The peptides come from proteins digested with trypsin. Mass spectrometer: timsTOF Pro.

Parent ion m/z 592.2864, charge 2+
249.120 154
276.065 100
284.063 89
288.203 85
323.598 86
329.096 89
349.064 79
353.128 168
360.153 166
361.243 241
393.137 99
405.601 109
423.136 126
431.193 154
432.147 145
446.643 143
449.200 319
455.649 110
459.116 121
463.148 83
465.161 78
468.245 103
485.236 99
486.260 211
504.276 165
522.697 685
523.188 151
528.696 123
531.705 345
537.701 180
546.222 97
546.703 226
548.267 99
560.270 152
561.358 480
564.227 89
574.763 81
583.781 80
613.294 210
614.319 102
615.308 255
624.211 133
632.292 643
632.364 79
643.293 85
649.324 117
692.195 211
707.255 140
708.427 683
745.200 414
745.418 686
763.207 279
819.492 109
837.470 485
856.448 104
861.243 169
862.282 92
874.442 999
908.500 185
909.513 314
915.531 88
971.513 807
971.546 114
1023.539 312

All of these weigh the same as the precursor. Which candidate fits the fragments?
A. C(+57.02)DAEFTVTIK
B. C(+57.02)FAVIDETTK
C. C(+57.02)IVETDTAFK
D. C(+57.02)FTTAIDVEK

Select A (C(+57.02)DAEFTVTIK). Matched b and y fragment ions: 7 for A, 1 for B, 1 for C and 1 for D.

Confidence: 99%
Ion assignments:
  276.065 b2
  361.243 y3
  561.358 y5
  708.427 y6
  837.470 y7
  908.500 y8
  1023.539 y9